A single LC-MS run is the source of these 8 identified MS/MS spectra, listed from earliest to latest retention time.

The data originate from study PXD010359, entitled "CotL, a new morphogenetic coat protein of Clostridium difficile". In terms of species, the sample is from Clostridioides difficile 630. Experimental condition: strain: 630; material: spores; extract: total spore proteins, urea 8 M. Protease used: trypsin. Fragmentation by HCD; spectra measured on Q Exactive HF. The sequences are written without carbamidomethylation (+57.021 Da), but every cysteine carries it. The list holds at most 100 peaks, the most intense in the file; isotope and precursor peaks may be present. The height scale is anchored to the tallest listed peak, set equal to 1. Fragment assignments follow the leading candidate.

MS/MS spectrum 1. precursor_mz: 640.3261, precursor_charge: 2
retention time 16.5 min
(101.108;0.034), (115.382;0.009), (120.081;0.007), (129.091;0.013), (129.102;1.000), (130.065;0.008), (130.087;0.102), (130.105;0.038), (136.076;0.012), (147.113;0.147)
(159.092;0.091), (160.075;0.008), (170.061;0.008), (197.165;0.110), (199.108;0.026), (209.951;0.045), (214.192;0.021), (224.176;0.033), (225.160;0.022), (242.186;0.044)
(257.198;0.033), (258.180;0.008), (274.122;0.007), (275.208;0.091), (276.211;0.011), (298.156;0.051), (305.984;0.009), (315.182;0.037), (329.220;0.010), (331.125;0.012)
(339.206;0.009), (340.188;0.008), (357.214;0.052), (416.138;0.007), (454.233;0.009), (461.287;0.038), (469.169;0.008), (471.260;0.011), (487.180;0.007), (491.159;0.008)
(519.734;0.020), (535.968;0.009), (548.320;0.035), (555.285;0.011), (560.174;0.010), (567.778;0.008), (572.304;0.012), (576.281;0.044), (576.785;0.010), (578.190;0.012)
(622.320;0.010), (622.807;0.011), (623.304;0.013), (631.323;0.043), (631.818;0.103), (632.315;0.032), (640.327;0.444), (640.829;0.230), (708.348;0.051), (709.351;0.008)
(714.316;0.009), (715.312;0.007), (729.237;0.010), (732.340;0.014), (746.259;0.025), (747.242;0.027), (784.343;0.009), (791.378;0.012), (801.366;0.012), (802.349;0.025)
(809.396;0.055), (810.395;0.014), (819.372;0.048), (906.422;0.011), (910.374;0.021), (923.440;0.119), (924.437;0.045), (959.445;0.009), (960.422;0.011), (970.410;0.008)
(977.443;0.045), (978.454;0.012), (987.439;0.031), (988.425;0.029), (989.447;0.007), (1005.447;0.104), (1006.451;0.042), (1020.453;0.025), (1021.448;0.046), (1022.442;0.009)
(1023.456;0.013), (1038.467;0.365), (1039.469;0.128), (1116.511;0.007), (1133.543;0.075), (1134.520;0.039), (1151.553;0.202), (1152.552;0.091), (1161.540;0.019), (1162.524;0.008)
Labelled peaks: 147.113 [y1+], 275.208 [y2+], 461.287 [y3+], 548.320 [y4+], 708.348 [y5+], 809.396 [y6+], 923.440 [y7+], 1038.467 [y8+], 519.734 [y8++], 1151.553 [y9+], 576.281 [y9++], 242.186 [b2+], 357.214 [b3+], 471.260 [b4+], 572.304 [b5+], 732.340 [b6+], 819.372 [b7+], 1005.447 [b8+], 1133.543 [b9+], 129.102 [y1-H2O+], 130.087 [y1-NH3+], 257.198 [y2-H2O+], 258.180 [y2-NH3+], 906.422 [y7-NH3+], 1020.453 [y8-H2O+], 1021.448 [y8-NH3+], 1134.520 [y9-NH3+], 224.176 [b2-H2O+], 225.160 [b2-NH3+], 339.206 [b3-H2O+], 340.188 [b3-NH3+], 454.233 [b4-NH3+], 987.439 [b8-H2O+], 988.425 [b8-NH3+], 1116.511 [b9-NH3+], 101.108 [a1+], 214.192 [a2+], 329.220 [a3+], 631.323 [prec-H2O++], 631.818 [prec-NH3++], 640.327 [prec++], 315.182 [int. WK], 331.125 [int. DNT], 491.159 [int. DNTC], 159.092 [Imm-W], 130.105 [y1-H2O+ isotope], 276.211 [y2+ isotope], 576.785 [y9++ isotope], 632.315 [prec-NH3++ isotope], 640.829 [prec++ isotope], 709.351 [y5+ isotope], 810.395 [y6+ isotope], 924.437 [y7+ isotope], 1006.451 [b8+ isotope], 1039.469 [y8+ isotope], 1152.552 [y9+ isotope]
Suggested sequence: KIDNTCSWKK (confidence 0.99)
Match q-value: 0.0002; Residues the ladder does not order: none

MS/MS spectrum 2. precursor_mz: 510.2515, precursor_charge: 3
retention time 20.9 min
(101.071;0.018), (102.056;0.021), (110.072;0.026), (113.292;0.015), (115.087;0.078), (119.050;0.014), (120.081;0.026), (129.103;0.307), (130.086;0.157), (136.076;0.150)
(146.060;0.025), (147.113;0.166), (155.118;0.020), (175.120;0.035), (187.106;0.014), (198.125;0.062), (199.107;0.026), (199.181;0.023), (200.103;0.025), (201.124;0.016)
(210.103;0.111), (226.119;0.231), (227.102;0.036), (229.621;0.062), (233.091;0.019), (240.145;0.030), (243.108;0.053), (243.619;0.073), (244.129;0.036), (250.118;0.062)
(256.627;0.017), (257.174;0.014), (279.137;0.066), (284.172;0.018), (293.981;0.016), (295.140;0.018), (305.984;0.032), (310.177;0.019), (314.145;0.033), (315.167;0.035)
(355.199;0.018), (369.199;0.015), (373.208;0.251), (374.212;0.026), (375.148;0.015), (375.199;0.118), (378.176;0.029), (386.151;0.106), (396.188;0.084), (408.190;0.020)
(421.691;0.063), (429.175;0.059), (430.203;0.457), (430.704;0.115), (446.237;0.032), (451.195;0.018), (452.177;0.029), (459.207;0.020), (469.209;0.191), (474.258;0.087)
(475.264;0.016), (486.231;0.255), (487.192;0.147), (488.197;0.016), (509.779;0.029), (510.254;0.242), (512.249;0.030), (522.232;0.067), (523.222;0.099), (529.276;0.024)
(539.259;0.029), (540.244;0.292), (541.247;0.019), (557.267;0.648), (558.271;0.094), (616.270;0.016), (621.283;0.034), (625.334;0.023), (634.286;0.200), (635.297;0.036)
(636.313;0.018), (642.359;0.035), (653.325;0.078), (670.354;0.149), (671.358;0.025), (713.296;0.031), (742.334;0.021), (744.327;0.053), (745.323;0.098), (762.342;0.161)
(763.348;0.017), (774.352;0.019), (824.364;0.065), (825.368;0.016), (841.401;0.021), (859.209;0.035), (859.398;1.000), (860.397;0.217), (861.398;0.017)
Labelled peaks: 147.113 [y1+], 373.208 [y3+], 187.106 [y3++], 474.258 [y4+], 634.286 [y5+], 762.342 [y6+], 859.398 [y7+], 430.203 [y7++], 244.129 [b2+], 486.231 [b4+], 243.619 [b4++], 557.267 [b5+], 279.137 [b5++], 670.354 [b6+], 129.103 [y1-H2O+], 130.086 [y1-NH3+], 355.199 [y3-H2O+], 616.270 [y5-H2O+], 744.327 [y6-H2O+], 745.323 [y6-NH3+], 421.691 [y7-NH3++], 226.119 [b2-H2O+], 227.102 [b2-NH3+], 469.209 [b4-NH3+], 539.259 [b5-H2O+], 540.244 [b5-NH3+], 653.325 [b6-NH3+], 375.199 [b7-H2O++], 529.276 [a5+], 642.359 [a6+], 510.254 [prec+++], 199.107 [int. TP], 200.103 [int. QA], 243.108 [int. NQ], 314.145 [int. NQA], 386.151 [int. PQC], 429.175 [int. DNQA], 713.296 [int. PQCTPE], 101.071 [Imm-Q], 102.056 [Imm-E], 374.212 [y3+ isotope], 430.704 [y7++ isotope], 475.264 [y4+ isotope], 541.247 [b5-NH3+ isotope], 558.271 [b5+ isotope], 671.358 [b6+ isotope], 763.348 [y6+ isotope], 860.397 [y7+ isotope], 861.398 [y7+ 2nd isotope]
Suggested sequence: KDNQAIPQCTPEK (confidence 0.99)
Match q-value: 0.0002; Residues the ladder does not order: K1-D2, N3-Q4, P11-E12

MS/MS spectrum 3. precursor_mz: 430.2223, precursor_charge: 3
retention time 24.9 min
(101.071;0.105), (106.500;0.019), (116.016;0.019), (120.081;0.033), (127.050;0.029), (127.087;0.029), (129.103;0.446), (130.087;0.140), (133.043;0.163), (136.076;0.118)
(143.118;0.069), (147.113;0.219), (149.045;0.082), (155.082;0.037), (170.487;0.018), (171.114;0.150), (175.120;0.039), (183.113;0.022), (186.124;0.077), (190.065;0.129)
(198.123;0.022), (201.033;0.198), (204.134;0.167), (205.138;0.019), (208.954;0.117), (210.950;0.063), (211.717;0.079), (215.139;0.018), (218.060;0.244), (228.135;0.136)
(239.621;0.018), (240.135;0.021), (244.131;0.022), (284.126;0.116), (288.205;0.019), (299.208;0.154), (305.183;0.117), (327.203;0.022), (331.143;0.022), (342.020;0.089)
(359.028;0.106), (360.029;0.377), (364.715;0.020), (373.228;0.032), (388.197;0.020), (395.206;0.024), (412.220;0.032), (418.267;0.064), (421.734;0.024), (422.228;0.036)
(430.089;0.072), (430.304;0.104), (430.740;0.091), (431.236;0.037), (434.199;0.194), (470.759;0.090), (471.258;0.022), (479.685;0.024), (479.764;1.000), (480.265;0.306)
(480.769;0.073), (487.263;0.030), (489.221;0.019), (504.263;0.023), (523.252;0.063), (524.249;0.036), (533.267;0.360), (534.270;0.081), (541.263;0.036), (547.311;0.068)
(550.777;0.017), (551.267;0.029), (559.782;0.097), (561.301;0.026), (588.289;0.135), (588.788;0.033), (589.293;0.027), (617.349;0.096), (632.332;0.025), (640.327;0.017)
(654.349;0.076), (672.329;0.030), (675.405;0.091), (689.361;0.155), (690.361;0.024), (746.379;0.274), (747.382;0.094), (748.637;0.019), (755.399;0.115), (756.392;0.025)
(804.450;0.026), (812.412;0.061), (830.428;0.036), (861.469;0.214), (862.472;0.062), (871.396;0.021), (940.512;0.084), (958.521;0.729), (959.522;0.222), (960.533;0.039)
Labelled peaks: 147.113 [y1+], 204.134 [y2+], 305.183 [y3+], 418.267 [y4+], 547.311 [y5+], 675.405 [y6+], 804.450 [y7+], 861.469 [y8+], 958.521 [y9+], 479.764 [y9++], 559.782 [y10++], 588.289 [y11++], 171.114 [b2+], 331.143 [b3+], 871.396 [b8+], 129.103 [y1-H2O+], 130.087 [y1-NH3+], 186.124 [y2-H2O+], 422.228 [y8-H2O++], 940.512 [y9-H2O+], 470.759 [y9-H2O++], 550.777 [y10-H2O++], 551.267 [y10-NH3++], 143.118 [a2+], 127.087 [int. PG-CO], 155.082 [int. PG], 190.065 [int. GC-CO], 215.139 [int. LT], 218.060 [int. GC], 284.126 [int. PGE], 412.220 [int. PGEK], 541.263 [int. PGEKE], 654.349 [int. PGEKEL], 133.043 [Imm-C(cam)], 205.138 [y2+ isotope], 471.258 [y9-H2O++ isotope], 480.265 [y9++ isotope], 480.769 [y9++ 2nd isotope], 588.788 [y11++ isotope], 589.293 [y11++ 2nd isotope], 862.472 [y8+ isotope], 959.522 [y9+ isotope], 960.533 [y9+ 2nd isotope]
Suggested sequence: IGCPGEKELTGK (confidence 0.99)
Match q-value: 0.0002; Residues the ladder does not order: none

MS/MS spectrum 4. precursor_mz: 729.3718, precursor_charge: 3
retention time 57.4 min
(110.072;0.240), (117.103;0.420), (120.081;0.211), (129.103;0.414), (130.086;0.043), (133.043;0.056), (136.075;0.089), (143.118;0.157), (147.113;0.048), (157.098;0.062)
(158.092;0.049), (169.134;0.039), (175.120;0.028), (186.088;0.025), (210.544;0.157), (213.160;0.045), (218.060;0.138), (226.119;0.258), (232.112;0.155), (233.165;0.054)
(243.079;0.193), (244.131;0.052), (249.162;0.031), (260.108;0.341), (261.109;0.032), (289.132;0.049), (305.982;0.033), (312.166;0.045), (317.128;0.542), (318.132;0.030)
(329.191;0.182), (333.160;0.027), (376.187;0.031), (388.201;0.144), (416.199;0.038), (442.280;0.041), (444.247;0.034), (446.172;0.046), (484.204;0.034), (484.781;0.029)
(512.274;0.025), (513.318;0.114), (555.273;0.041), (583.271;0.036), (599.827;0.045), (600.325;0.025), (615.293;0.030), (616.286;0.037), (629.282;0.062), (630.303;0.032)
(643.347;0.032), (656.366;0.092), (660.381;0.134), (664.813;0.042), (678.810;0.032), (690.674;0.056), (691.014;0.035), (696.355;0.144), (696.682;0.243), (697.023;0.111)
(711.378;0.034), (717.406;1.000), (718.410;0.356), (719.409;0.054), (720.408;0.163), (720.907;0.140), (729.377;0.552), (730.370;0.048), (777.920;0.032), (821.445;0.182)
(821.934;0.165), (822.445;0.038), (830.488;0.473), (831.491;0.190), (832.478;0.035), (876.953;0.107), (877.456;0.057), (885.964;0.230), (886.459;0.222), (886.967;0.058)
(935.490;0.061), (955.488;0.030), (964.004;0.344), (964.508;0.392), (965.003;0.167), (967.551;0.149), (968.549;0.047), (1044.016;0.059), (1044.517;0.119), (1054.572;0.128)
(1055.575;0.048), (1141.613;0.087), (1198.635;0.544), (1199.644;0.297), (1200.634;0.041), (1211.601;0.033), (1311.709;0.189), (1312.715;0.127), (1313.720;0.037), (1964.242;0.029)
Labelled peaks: 175.120 [y1+], 329.191 [y3+], 442.280 [y4+], 513.318 [y5+], 660.381 [y6+], 717.406 [y7+], 830.488 [y8+], 967.551 [y9+], 1054.572 [y10+], 1141.613 [y11+], 1198.635 [y12+], 599.827 [y12++], 1311.709 [y13+], 656.366 [y13++], 720.408 [y14++], 777.920 [y15++], 821.445 [y16++], 885.964 [y17++], 935.490 [y18++], 964.004 [y19++], 1044.016 [y20++], 696.355 [y20+++], 260.108 [b2+], 317.128 [b3+], 416.199 [b4+], 678.810 [b13++], 158.092 [y1-NH3+], 312.166 [y3-NH3+], 643.347 [y6-NH3+], 876.953 [y17-H2O++], 955.488 [y19-NH3++], 232.112 [a2+], 289.132 [a3+], 388.201 [a4+], 729.377 [prec+++], 129.103 [int. GV-CO], 157.098 [int. GV], 218.060 [int. CG], 244.131 [int. DK], 444.247 [int. SDKI], 446.172 [int. CGVE], 110.072 [Imm-H], 120.081 [Imm-F], 133.043 [Imm-C(cam)], 261.109 [b2+ isotope], 318.132 [b3+ isotope], 600.325 [y12++ isotope], 718.410 [y7+ isotope], 719.409 [y7+ 2nd isotope], 720.907 [y14++ isotope], 831.491 [y8+ isotope], 877.456 [y17-H2O++ isotope], 886.459 [y17++ isotope], 886.967 [y17++ 2nd isotope], 964.508 [y19++ isotope], 965.003 [y19++ 2nd isotope], 968.549 [y9+ isotope], 1044.517 [y20++ isotope], 1055.575 [y10+ isotope], 1199.644 [y12+ isotope], 1312.715 [y13+ isotope], 1313.720 [y13+ 2nd isotope]
Suggested sequence: VCGVESDKIGSSHIGFAIGPR (confidence 0.99)
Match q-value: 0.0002; Residues the ladder does not order: G19-P20

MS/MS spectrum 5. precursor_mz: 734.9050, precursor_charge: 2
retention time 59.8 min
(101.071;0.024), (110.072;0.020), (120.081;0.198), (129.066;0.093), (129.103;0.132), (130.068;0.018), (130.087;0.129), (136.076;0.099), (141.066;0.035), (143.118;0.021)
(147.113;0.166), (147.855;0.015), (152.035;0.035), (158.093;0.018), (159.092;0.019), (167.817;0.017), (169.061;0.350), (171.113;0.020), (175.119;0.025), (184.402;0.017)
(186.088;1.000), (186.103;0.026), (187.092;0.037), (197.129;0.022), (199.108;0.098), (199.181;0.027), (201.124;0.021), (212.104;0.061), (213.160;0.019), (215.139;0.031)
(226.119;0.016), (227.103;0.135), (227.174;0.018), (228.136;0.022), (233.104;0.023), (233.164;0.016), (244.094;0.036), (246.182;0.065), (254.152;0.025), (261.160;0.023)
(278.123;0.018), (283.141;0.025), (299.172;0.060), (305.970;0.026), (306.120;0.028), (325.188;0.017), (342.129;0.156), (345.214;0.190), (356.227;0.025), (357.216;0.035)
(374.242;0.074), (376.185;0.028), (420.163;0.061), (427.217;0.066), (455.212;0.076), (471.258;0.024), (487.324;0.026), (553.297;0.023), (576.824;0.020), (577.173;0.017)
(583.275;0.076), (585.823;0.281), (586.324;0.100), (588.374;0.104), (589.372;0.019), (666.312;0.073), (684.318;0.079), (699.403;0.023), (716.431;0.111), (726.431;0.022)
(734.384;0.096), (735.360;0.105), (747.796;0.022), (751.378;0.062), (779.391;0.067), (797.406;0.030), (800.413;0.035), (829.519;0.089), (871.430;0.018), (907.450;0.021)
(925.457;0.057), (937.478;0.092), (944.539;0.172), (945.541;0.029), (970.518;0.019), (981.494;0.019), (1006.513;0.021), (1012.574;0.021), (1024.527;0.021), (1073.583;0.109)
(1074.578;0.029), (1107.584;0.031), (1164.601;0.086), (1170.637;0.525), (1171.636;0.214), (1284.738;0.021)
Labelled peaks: 147.113 [y1+], 246.182 [y2+], 374.242 [y3+], 487.324 [y4+], 588.374 [y5+], 716.431 [y6+], 829.519 [y7+], 944.539 [y8+], 1073.583 [y9+], 1170.637 [y10+], 585.823 [y10++], 186.088 [b2+], 299.172 [b3+], 129.103 [y1-H2O+], 130.087 [y1-NH3+], 356.227 [y3-H2O+], 357.216 [y3-NH3+], 699.403 [y6-NH3+], 576.824 [y10-H2O++], 169.061 [b2-NH3+], 158.093 [a2+], 197.129 [int. TI-H2O], 199.108 [int. PE-CO], 215.139 [int. TI], 227.103 [int. PE], 228.136 [int. QV], 342.129 [int. PED], 455.212 [int. IPED], 471.258 [int. QTIQ], 583.275 [int. PEDIQ], 684.318 [int. PEDIQT], 101.071 [Imm-Q], 187.092 [b2+ isotope], 586.324 [y10++ isotope], 589.372 [y5+ isotope], 945.541 [y8+ isotope], 1074.578 [y9+ isotope], 1171.636 [y10+ isotope]
Suggested sequence: GQIPEDIQTIQVK (confidence 0.99)
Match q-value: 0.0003; Residues the ladder does not order: G1-Q2

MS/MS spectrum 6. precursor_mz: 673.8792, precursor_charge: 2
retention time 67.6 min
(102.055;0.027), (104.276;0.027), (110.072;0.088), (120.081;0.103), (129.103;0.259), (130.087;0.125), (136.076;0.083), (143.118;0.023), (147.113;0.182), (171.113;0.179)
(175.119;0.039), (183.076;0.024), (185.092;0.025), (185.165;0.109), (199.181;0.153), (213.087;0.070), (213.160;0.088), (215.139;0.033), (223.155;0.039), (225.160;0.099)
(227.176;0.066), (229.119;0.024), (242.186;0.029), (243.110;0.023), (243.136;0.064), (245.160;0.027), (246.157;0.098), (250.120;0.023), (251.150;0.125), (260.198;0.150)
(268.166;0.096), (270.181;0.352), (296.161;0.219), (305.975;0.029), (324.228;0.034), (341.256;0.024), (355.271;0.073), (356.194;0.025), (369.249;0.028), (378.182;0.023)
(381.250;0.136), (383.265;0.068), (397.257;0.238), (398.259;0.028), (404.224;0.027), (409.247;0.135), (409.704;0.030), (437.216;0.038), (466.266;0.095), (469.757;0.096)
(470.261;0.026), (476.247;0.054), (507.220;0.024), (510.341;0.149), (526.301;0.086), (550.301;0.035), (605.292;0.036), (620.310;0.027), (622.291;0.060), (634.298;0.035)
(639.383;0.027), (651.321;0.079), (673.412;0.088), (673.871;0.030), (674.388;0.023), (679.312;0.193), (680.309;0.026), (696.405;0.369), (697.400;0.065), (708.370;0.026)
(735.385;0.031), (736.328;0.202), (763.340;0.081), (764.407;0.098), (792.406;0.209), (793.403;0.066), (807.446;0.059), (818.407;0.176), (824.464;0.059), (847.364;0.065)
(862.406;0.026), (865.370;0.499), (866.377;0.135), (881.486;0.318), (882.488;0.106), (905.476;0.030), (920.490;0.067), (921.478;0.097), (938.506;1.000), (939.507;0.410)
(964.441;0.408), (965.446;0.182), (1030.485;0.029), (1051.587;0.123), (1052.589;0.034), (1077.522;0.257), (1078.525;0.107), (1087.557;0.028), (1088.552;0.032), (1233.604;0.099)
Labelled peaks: 147.113 [y1+], 260.198 [y2+], 397.257 [y3+], 510.341 [y4+], 639.383 [y5+], 696.405 [y6+], 824.464 [y7+], 881.486 [y8+], 938.506 [y9+], 469.757 [y9++], 1051.587 [y10+], 526.301 [y10++], 183.076 [b2+], 296.161 [b3+], 409.247 [b4+], 466.266 [b5+], 708.370 [b8+], 1087.557 [b11+], 129.103 [y1-H2O+], 130.087 [y1-NH3+], 242.186 [y2-H2O+], 404.224 [y7-NH3++], 920.490 [y9-H2O+], 921.478 [y9-NH3+], 268.166 [a3+], 381.250 [a4+], 143.118 [int. LG-CO], 171.113 [int. LG], 199.181 [int. LL-CO], 215.139 [int. EL-CO], 223.155 [int. LH-CO], 227.176 [int. LL], 243.110 [int. GGQ], 243.136 [int. EL], 251.150 [int. LH], 356.194 [int. LGGQ], 437.216 [int. GELH], 102.055 [Imm-E], 110.072 [Imm-H], 398.259 [y3+ isotope], 470.261 [y9++ isotope], 882.488 [y8+ isotope], 939.507 [y9+ isotope], 1052.589 [y10+ isotope], 1088.552 [b11+ isotope]
Suggested sequence: [-17.0265]-QALLGGQGELHIK (confidence 0.90)
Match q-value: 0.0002; Residues the ladder does not order: Q1-A2
Probably co-isolated: HTTFFEVEPDPTLECAK [z=3] - 378.182 [y3+], 620.310 [y5+], 634.298 [b5+], 763.340 [b6+], 818.407 [y7+], 862.406 [b7+], 1030.485 [y9+]

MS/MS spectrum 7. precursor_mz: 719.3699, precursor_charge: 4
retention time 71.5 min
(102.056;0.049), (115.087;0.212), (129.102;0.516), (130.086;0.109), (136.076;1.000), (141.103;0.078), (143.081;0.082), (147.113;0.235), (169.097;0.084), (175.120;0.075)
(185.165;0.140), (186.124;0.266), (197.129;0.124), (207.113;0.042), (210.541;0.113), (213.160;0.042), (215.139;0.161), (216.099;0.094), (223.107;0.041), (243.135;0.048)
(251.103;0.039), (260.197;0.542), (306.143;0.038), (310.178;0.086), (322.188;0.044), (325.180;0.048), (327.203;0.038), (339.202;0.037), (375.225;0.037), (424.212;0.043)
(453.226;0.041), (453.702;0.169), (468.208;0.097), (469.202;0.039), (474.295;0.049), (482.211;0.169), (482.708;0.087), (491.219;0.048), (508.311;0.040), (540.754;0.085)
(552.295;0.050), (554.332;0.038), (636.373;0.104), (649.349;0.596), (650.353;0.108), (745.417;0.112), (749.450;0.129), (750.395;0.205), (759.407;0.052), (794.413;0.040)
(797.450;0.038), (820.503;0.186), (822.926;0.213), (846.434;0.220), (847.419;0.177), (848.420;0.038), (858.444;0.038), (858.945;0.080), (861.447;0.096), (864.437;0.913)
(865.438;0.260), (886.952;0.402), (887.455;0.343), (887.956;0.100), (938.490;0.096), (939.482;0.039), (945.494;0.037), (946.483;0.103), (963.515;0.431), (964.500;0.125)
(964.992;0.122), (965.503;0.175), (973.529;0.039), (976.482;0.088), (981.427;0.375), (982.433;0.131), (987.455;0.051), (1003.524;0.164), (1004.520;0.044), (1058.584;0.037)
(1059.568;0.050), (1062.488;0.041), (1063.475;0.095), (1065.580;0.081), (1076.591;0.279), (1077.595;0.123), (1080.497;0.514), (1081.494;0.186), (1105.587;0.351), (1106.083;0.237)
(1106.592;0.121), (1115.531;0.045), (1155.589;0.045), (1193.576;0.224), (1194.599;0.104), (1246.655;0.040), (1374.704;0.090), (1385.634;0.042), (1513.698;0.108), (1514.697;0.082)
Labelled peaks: 147.113 [y1+], 260.197 [y2+], 375.225 [y3+], 474.295 [y4+], 745.417 [y6+], 973.529 [y8+], 325.180 [y8+++], 1246.655 [y10+], 1374.704 [y11+], 794.413 [y13++], 822.926 [y14++], 858.444 [y15++], 886.952 [y16++], 1105.587 [y21++], 143.081 [b2+], 306.143 [b3+], 946.483 [b10+], 1003.524 [b11+], 129.102 [y1-H2O+], 130.086 [y1-NH3+], 115.087 [a2+], 327.203 [int. LGVG], 339.202 [int. PALG], 136.076 [Imm-Y], 887.455 [y16++ isotope], 887.956 [y16++ 2nd isotope], 1004.520 [b11+ isotope], 1106.083 [y21++ isotope], 1106.592 [y21++ 2nd isotope]
Suggested sequence: AAYSSGKPALGVGAGNVQCIIDRDVDIK (confidence 0.90)
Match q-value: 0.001; Residues the ladder does not order: S4-K7, P8-L10, N16-V17, C19-I20, I21-D22, R23-D24

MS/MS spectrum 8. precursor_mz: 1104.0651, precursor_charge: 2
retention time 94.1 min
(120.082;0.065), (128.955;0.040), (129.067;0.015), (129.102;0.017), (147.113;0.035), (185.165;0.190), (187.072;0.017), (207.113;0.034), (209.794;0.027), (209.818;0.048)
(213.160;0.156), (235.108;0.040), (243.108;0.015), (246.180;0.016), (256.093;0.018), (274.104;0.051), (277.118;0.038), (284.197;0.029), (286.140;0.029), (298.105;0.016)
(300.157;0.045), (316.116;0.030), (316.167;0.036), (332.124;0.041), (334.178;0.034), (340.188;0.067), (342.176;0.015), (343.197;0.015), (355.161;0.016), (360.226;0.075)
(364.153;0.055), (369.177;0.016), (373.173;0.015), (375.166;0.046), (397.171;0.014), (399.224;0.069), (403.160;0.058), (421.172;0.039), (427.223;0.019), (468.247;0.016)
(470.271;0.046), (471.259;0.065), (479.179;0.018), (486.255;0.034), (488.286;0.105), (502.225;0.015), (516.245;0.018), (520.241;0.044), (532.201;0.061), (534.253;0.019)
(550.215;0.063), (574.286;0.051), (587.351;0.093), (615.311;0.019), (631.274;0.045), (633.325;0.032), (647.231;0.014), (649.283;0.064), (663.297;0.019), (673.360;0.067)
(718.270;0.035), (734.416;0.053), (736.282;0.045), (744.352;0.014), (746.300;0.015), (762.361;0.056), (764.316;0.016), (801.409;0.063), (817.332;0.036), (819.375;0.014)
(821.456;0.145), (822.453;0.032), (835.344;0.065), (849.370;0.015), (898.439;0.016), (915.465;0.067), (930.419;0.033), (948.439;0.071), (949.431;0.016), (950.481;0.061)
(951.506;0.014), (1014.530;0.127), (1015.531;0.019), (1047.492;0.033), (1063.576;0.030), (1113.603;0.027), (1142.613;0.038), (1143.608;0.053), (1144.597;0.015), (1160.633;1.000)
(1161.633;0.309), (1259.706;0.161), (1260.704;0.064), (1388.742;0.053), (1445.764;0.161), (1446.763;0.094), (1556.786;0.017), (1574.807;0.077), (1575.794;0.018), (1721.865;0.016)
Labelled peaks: 147.113 [y1+], 246.180 [y2+], 360.226 [y3+], 488.286 [y4+], 587.351 [y5+], 734.416 [y6+], 821.456 [y7+], 950.481 [y8+], 1063.576 [y9+], 1160.633 [y10+], 1259.706 [y11+], 1388.742 [y12+], 1445.764 [y13+], 1574.807 [y14+], 1721.865 [y15+], 213.160 [b2+], 284.197 [b3+], 399.224 [b4+], 486.255 [b5+], 633.325 [b6+], 762.361 [b7+], 819.375 [b8+], 948.439 [b9+], 1047.492 [b10+], 129.102 [y1-H2O+], 343.197 [y3-NH3+], 470.271 [y4-H2O+], 471.259 [y4-NH3+], 1142.613 [y10-H2O+], 1143.608 [y10-NH3+], 1556.786 [y14-H2O+], 468.247 [b5-H2O+], 615.311 [b6-H2O+], 744.352 [b7-H2O+], 930.419 [b9-H2O+], 185.165 [a2+], 187.072 [int. AD], 207.113 [int. SF-CO], 235.108 [int. SF], 243.108 [int. QN], 256.093 [int. ADS-H2O], 274.104 [int. ADS], 277.118 [int. FE], 286.140 [int. GEV], 298.105 [int. EGE-H2O], 300.157 [int. IAD], 316.116 [int. EGE], 316.167 [int. SFV-H2O], 334.178 [int. SFV], 340.188 [int. PLE], 342.176 [int. VQN], 364.153 [int. SFE], 421.172 [int. ADSF], 479.179 [int. DSFE], 574.286 [int. PLESF], 673.360 [int. PLESFV], 120.082 [Imm-F], 822.453 [y7+ isotope], 1161.633 [y10+ isotope], 1260.704 [y11+ isotope], 1446.763 [y13+ isotope]
Suggested sequence: VIADSFEGEVPLESFVQNVK (confidence 0.99)
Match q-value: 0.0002; Residues the ladder does not order: V1-I2